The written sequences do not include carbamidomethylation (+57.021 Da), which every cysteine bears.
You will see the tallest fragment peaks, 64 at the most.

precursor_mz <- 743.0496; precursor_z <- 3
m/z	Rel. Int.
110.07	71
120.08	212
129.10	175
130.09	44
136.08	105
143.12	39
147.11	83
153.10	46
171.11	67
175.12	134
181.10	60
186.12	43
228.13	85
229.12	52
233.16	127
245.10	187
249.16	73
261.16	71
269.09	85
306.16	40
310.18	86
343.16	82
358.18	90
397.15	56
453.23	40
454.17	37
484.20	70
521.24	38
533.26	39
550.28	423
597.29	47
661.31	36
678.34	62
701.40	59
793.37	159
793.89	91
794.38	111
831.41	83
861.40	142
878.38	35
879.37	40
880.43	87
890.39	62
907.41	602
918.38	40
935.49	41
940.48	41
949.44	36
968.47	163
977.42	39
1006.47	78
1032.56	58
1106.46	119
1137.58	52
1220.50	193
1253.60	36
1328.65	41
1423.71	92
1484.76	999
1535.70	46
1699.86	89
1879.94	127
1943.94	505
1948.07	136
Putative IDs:
1) LGIPM(ox)IYGIDAVHGHNNVYK (99%)
Modifications: oxidation on M5
Chemical formula: C101H155N27O28S
Calculated monoisotopic mass: 2226.1256 Da
Precursor error: +0.6 ppm
Protein match: Beta-glucosidase (LOC100822901, I1GNA2)
Peak identities:
y17: 1943.94
y1-H2O: 129.10
y8: 968.47
y17-CH4SO: 1879.94
imm. Y: 136.08
y13: 1423.71
y14++: 793.89
int IPM(ox): 358.18
y15: 1699.86
y2: 310.18
y1: 147.11
y7: 831.41
imm. H: 110.07
b2: 171.11
b2-H2O: 153.10
y1-NH3: 130.09
a2: 143.12
int PM(ox)IY: 521.24
y11: 1253.60

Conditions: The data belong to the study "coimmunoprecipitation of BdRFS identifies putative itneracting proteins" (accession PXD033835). The sample under study is from Brachypodium distachyon. Conditions of this sample: material: leaf; health: healthy; extract: co-immunoprecipitation eluate, in-gel trypsin digest. The digesting enzyme was trypsin. MS/MS acquired on Q Exactive HF. Charge deconvolution was applied to those fragments whose charge was readable.